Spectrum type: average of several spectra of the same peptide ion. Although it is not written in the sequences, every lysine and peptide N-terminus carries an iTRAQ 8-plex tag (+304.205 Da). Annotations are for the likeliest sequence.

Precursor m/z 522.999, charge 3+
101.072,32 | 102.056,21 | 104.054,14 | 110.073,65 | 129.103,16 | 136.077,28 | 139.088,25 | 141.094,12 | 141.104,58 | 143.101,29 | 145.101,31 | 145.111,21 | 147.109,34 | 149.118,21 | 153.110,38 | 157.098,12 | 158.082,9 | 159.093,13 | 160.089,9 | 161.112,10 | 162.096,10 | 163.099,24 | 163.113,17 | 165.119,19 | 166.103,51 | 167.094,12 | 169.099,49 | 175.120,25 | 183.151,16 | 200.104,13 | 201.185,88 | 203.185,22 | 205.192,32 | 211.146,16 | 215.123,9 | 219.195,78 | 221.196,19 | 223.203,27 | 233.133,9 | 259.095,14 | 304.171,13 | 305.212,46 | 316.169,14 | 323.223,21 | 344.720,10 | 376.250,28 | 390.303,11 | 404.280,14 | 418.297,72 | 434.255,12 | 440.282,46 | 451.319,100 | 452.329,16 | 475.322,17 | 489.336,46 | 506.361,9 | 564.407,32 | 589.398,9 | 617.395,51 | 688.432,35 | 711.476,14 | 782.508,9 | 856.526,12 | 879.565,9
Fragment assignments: y1 at 451.319, b1 at 418.297, b3 at 617.395, whole tag at 305.212, y5++ at 440.282, b2 at 489.336, b4 at 688.432, Q immonium at 101.072, y2 at 564.407, y1 isotope at 452.329, int PAF at 316.169, y3 at 711.476, b6 at 856.526, a1 at 390.303, a3 at 589.398, y4 at 782.508, y5 at 879.565
Peptide call: IAQAPAFLK
Est. probability: 99%
Competing matches: n/a
Mods: only the fixed ones; Calculated monoisotopic mass: 1565.9755 Da; Bonds covered: 8 of 8; Protein: Septum site-determining protein MinC (minC, P18196); Position in protein: 36-44; Taxon: Escherichia coli; Stretches of unproven order: none

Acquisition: Origin (species): Escherichia coli. The data were collected using HCD fragmentation.